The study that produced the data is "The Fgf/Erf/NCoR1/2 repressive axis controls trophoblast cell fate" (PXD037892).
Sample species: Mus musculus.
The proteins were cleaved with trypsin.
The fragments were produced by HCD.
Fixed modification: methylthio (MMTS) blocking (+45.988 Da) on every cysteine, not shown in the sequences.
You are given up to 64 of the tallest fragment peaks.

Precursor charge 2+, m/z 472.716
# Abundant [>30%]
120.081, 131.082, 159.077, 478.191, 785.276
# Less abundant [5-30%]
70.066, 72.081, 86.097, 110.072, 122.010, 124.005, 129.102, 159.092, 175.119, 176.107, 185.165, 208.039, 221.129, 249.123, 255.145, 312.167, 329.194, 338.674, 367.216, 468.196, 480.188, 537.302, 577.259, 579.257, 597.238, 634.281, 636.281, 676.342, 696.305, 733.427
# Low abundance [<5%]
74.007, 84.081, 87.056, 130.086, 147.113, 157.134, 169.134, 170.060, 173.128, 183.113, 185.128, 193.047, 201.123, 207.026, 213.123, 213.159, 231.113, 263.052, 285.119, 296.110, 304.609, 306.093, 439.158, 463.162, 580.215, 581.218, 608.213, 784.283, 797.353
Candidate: FTVETACK (very strong)
Modifications: only the fixed ones
Formula: C40H65N9O13S2
Monoisotopic mass: 943.4143 Da
Matched intensity: 20%
Cleavages seen: 6 of 7
Precursor neutral mass: 943.417 Da
Order taken from the database: T5-A6
What each peak is: 120.081 F immonium | 72.081 V immonium | 221.129 a2 | 696.305 y6 | 597.238 y5 | 129.102 y1-H2O | 468.196 y4 | 249.123 b2 | 147.113 y1 | 797.353 y7 | 130.086 y1-NH3 | 580.215 y5-NH3 | 296.110 y2 | 231.113 b2-H2O | 84.081 K-NH3 immonium
Likely interfering peptide: SACGVCPGR, charge 2, m/z 471.18; its peaks: 159.077 b2 | 175.119 y1 | 329.194 y3 | 478.191 y4 | 577.259 y5 | 634.281 y6